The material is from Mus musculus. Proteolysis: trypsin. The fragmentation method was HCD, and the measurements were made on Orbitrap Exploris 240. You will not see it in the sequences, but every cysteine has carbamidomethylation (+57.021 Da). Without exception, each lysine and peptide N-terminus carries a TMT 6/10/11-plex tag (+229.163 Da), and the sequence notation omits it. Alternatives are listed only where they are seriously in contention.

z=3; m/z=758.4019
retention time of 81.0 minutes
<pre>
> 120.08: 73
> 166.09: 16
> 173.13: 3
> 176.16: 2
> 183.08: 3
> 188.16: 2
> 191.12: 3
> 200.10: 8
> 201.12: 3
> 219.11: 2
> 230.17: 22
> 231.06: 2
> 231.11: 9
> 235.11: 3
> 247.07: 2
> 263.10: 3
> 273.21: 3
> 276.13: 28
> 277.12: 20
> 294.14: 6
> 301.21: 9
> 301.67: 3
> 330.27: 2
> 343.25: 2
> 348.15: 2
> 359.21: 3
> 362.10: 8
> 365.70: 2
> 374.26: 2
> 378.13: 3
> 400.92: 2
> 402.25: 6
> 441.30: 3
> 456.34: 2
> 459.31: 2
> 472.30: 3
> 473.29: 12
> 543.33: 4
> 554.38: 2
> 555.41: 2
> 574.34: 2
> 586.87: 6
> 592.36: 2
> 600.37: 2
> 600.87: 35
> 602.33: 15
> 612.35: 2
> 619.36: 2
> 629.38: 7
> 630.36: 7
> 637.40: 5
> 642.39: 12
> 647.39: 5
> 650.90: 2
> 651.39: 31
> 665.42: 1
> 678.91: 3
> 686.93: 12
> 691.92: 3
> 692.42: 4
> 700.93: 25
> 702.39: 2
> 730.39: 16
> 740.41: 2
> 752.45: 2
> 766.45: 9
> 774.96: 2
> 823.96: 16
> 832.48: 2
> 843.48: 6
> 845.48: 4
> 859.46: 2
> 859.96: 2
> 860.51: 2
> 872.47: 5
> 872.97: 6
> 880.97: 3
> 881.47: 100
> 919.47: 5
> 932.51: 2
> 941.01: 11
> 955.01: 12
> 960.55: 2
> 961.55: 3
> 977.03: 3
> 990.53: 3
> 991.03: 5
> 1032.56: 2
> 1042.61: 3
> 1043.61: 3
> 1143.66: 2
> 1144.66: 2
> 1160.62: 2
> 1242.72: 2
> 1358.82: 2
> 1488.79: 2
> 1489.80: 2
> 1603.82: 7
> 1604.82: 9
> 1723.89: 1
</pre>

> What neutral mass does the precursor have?
2272.184 Da, the result of (m/z minus 1.00728) times 3.

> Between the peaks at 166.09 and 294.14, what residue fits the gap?
The gap equals 128.05 and corresponds to glutamine (Q), which has a residue mass of 128.06.

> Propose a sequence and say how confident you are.
ATAEQLKTVMDDFAQF, confident, 99%

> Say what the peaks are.
| m/z | ion |
|---|---|
| 166.09 | y1 |
| 294.14 | y2 |
| 301.21 | b1 |
| 402.25 | b2 |
| 473.29 | b3 |
| 602.33 | b4 |
| 730.39 | b5 |
| 843.48 | b6 |
| 600.87 | b7++ |
| 651.39 | b8++ |
| 700.93 | b9++ |
| 766.45 | b10++ |
| 823.96 | b11++ |
| 881.47 | b12++ |
| 955.01 | b13++ |
| 990.53 | b14++ |
| 276.13 | y2-H2O |
| 277.12 | y2-NH3 |
| 348.15 | y3-NH3 |
| 592.36 | b7-NH3++ |
| 642.39 | b8-H2O++ |
| 691.92 | b9-H2O++ |
| 872.47 | b12-H2O++ |
| 872.97 | b12-NH3++ |
| 273.21 | a1 |
| 374.26 | a2 |
| 574.34 | a4 |
| 173.13 | int(TV-CO) |
| 191.12 | int(FA-CO) |
| 200.10 | int(AQ) |
| 201.12 | int(TV) |
| 219.11 | int(FA) |
| 231.06 | int(DD) |
| 235.11 | int(DF-CO) |
| 247.07 | int(MD) |
| 263.10 | int(DF) |
| 362.10 | int(MDD) |
| 378.13 | int(DDF) |
| 441.30 | int(KT-H2O) |
| 459.31 | int(KT) |
| 120.08 | immonium F |
| 230.17 | whole tag |
| 692.42 | b9-H2O++ isotope |
| 991.03 | b14++ isotope |

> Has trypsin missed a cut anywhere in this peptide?
Missed sites: 1, after K7.

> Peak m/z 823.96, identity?
Identity of m/z 823.96: b11++ - the first 11 residues (ATAEQLKTVMD), charge 2+.